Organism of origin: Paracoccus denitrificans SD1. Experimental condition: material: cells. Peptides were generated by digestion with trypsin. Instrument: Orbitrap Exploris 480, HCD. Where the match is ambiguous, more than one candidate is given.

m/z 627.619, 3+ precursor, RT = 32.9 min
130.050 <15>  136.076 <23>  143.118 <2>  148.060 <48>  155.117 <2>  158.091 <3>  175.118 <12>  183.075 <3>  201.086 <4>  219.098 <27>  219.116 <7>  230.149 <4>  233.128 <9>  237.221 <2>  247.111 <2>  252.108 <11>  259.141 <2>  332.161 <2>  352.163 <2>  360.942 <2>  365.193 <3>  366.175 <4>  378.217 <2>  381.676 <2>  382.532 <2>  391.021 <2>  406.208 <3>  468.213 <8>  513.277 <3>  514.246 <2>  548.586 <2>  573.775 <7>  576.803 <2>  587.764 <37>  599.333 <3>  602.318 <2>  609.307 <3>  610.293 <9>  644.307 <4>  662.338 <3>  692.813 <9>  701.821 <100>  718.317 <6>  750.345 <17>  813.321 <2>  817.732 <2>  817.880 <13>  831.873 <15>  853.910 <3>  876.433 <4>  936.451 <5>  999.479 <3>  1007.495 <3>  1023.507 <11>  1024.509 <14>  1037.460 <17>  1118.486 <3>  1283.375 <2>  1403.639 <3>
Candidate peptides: {"RHELGEEGEHIDPYAE": "strong, 90%"}
Modifications: none
Formula: C80H117N23O30
Monoisotopic mass: 1879.8337 Da
Matched intensity: 62%
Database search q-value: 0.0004
Protein match: VacJ family lipoprotein (Pden_2035, A1B3N3)
Species: Paracoccus denitrificans
Assigned peaks:
148.060	y1
219.098	y2
1037.460	b9
587.764	b10++
644.307	b11++
701.821	b12++
750.345	b13++
831.873	b14++
130.050	y1-H2O
201.086	y2-H2O
692.813	b12-H2O++
332.161	int. PYA
366.175	int. HID
136.076	imm. Y